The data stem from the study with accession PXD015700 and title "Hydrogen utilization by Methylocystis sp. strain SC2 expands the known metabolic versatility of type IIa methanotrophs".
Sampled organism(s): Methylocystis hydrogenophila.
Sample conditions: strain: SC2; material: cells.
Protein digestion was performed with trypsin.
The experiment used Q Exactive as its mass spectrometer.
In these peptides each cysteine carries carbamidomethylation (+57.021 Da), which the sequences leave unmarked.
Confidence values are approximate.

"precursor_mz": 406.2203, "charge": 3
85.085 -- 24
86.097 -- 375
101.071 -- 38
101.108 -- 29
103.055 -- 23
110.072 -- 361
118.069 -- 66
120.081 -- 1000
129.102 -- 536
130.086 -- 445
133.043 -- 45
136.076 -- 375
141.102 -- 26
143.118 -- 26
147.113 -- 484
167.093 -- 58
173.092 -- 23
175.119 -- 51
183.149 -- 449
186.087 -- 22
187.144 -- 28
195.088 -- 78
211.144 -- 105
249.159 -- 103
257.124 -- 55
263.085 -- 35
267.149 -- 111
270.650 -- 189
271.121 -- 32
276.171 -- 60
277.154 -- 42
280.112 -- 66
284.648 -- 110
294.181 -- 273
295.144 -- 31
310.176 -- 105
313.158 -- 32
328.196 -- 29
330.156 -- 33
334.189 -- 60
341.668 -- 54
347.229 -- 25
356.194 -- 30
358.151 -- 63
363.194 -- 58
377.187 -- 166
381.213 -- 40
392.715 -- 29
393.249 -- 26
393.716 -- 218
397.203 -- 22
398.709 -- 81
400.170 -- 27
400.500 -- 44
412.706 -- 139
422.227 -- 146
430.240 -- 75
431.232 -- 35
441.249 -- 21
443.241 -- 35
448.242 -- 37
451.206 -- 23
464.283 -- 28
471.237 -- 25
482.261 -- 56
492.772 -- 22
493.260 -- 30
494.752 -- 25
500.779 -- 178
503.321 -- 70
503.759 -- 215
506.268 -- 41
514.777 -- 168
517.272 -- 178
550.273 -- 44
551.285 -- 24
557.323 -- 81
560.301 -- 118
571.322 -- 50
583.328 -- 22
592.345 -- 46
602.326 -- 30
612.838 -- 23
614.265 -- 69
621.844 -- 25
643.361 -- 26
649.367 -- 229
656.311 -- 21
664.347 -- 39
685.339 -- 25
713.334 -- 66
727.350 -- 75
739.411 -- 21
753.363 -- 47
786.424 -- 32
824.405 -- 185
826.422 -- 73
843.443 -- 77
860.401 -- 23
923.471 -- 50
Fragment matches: 147.11: y1 +K, 294.18: y2 +F, 393.25: y3 +V, 464.28: y4 +A, 592.35: y6 +GA, 649.37: y7 +G, 786.42: y8 +H, 393.72: y8^2+, 843.44: y9 +G, 422.23: y9^2+, 503.76: y10^2+ +Y, 560.30: y11^2+ +L, 211.14: b2 +PL, 431.23: b4 +YG, 284.65: b5^2+ +H, 313.16: b6^2+ +G, 341.67: b7^2+ +G, 753.36: b8 +A, 377.19: b8^2+, 824.41: b9 +A, 412.71: b9^2+, 923.47: b10 +V, 129.10: y1-18, 130.09: y1-17, 276.17: y2-18, 277.15: y2-17, 826.42: y9-17, 356.19: b3-18, 550.27: b5-18, 183.15: a2, 167.09: internal GH-28, 186.09: internal GGA, 195.09: internal GH, 257.12: internal GGAA, 358.15: internal YGH, 471.24: internal LYGH, 86.10: imm(L/I), 101.11: imm(K), 110.07: imm(H), 120.08: imm(F), 136.08: imm(Y)
Peptide matches:
* PLYGHGGAAVFK | confident, 99%
Mods: none; Molecular formula: C58H85N15O14; Precursor error: -0.8 ppm; Share of listed intensity explained: 69%; Backbone bonds with an ion: 11 of 11; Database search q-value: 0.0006; Measured neutral mass: 1215.639 Da; Order not fixed by the main ion series: none